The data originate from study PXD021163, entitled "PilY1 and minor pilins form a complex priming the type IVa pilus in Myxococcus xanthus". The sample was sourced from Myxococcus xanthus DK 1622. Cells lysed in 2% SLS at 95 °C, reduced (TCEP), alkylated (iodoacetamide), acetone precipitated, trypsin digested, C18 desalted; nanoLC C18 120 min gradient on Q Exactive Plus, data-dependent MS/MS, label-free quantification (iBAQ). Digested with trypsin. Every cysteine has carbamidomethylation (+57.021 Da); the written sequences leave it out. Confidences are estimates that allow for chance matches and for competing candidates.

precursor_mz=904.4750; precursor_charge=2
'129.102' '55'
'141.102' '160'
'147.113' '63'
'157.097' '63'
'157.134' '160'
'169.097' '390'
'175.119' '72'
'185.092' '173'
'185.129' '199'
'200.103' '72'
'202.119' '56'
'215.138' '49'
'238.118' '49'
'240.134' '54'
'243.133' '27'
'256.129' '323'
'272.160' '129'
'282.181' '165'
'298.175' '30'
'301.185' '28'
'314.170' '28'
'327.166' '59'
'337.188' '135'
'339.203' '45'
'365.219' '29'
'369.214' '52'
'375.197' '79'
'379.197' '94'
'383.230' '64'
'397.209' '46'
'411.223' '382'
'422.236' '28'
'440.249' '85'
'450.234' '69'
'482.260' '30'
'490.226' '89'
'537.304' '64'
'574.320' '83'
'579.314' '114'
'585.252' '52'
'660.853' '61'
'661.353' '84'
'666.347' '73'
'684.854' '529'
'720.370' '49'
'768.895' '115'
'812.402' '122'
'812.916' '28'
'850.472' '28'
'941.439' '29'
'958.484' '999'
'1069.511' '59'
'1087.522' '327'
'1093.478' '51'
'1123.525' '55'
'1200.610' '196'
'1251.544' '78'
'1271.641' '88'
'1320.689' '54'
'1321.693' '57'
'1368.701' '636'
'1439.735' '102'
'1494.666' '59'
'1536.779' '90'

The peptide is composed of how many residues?
18 residues.

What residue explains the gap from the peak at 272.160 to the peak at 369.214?
A gap of 97.054 fits proline (P), residue mass 97.053.

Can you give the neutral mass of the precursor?
The value is 1806.935 Da, the product of (m/z − 1.00728) and 2.

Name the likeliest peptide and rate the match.
AISPAPALEPSAEAEQVK - secure

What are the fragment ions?
129.102 (y1-H2O), 141.102 (internal PA-CO), 147.113 (y1), 157.097 (internal SP-CO), 157.134 (a2), 169.097 (internal PA), 185.092 (internal SP), 185.129 (b2), 215.138 (internal LE-CO), 238.118 (internal SPA-H2O), 240.134 (internal APA), 243.133 (internal LE), 256.129 (internal SPA), 272.160 (b3), 282.181 (internal PAL), 298.175 (internal ISP), 314.170 (internal ALE), 337.188 (internal PAPA), 369.214 (b4), 411.223 (internal PALE), 422.236 (b5-H2O), 440.249 (b5), 537.304 (b6), 574.320 (y5), 579.314 (internal PAPALE), 585.252 (internal PSAEAE), 684.854 (y13++), 720.370 (y14++), 768.895 (y15++), 850.472 (b9), 958.484 (y9), 1069.511 (y10-H2O), 1087.522 (y10), 1200.610 (y11), 1271.641 (y12), 1368.701 (y13), 1439.735 (y14), 1536.779 (y15)

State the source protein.
Transporter (MXAN_3744, Q1D5Z7), residues 117 to 134.